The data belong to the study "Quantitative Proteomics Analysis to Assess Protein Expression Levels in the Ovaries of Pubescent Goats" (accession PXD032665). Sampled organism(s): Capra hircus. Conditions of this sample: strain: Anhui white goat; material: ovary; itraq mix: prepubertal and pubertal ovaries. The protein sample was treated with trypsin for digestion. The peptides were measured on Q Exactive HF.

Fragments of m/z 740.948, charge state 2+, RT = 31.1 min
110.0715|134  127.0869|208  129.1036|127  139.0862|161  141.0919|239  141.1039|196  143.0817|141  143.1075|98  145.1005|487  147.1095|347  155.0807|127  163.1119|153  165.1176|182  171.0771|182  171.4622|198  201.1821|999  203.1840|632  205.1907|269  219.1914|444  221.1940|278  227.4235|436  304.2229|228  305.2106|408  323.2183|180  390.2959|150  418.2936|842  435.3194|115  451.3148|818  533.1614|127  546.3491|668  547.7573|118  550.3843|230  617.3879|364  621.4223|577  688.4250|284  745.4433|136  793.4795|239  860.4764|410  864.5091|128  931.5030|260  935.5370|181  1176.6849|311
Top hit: [iTRAQ8plex]-LQAAGN[Deamidated]AVK[iTRAQ8plex] (almost certain, 99%)
Molecular formula: C51[13C]14H113N17[15N]2O19
Calculated monoisotopic mass: 1479.8871 Da
Bonds covered: 8 of 8
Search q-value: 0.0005
Neutral mass: 1479.881 Da
Residues the ladder does not order: none
Matched peaks: 451.3148 [y1], 550.3843 [y2], 621.4223 [y3], 793.4795 [y5], 864.5091 [y6], 935.5370 [y7], 418.2936 [b1], 546.3491 [b2], 617.3879 [b3], 688.4250 [b4], 745.4433 [b5], 860.4764 [b6], 931.5030 [b7], 390.2959 [a1], 143.0817 [internal AA], 305.2106 [cleaved tag]